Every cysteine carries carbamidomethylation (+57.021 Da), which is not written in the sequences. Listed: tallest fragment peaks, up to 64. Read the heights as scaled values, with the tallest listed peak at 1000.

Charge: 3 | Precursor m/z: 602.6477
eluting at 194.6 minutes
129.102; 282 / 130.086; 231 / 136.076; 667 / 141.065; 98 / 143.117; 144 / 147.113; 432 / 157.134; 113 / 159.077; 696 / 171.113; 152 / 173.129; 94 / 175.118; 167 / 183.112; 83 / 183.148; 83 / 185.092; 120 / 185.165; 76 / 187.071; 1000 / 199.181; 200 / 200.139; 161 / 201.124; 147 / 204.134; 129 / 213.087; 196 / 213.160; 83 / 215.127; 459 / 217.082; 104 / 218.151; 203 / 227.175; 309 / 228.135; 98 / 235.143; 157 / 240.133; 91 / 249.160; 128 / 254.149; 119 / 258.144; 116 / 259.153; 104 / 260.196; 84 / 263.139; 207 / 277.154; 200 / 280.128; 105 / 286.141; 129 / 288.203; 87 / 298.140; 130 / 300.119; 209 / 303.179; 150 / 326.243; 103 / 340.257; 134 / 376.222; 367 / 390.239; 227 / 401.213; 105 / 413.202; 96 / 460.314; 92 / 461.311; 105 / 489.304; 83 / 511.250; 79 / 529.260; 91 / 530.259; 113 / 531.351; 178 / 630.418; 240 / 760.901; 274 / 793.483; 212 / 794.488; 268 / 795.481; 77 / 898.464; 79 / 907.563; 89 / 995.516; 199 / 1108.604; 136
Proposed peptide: DAVPDSLLGDLTQQLAK with a sodium ion in place of a proton (+21.982 Da) (unlocalised) - 40%
Fragment annotation:
m/z 147.113: y1+
m/z 218.151: y2+
m/z 995.516: y9+
m/z 1108.604: y10+
m/z 760.901: y14++
m/z 187.071: b2+
m/z 286.141: b3+
m/z 129.102: y1-H2O+
m/z 130.086: y1-NH3+
m/z 200.139: y2-H2O+
m/z 201.124: y2-NH3+
m/z 159.077: a2+
m/z 258.144: a3+
m/z 300.119: int PDS
m/z 413.202: int PDSL

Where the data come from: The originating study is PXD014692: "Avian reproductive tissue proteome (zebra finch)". Species sampled: Taeniopygia guttata. Experimental condition: run type: fraction series; extract: RIPA buffer protein extract, SDS-PAGE in-gel tryptic digest. Proteins were proteolysed with trypsin. Instrument = Q Exactive; fragmentation = HCD.